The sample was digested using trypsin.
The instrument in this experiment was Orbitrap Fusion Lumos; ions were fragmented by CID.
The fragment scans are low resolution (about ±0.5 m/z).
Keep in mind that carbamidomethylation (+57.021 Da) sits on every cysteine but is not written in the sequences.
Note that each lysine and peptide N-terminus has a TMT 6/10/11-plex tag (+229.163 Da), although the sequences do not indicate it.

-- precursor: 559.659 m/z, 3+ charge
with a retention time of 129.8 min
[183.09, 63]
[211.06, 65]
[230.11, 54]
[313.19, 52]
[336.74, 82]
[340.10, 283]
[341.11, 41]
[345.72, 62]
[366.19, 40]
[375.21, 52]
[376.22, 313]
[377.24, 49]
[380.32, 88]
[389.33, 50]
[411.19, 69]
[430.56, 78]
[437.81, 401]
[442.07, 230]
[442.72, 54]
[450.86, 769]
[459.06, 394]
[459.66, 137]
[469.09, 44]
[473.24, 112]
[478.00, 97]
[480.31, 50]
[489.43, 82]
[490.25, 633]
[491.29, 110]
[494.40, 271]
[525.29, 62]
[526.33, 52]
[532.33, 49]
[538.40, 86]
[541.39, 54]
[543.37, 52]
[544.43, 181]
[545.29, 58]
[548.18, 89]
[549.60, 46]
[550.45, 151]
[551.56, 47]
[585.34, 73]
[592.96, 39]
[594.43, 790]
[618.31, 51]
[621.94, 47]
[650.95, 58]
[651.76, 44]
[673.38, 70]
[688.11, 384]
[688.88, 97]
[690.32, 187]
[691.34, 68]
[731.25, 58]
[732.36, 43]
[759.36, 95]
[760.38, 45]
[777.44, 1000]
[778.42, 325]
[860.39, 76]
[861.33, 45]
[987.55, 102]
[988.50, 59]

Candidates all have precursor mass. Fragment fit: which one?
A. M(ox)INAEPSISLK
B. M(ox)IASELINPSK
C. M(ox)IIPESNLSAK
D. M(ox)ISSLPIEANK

Candidate D: M(ox)ISSLPIEANK.

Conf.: very high
Peak identities: y4^2 = 345.72 | y1 = 376.22 | b5-H2O^2 = 380.32 | b5^2 = 389.33 | b6^2 = 437.81 | y6^2 = 450.86 | y2-NH3 or b2-NH3 = 473.24 | y2 or b2 = 490.25 | b7^2 = 494.40 | y3-H2O = 543.37 | y9^2 or b9^2 = 594.43 | y10^2 = 650.95 | y4 = 690.32 | y4 iso1 = 691.34 | b5-H2O = 759.36 | b5-H2O iso1 = 760.38 | b5 = 777.44 | b5 iso1 = 778.42 | b7 = 987.55 | b7 iso1 = 988.50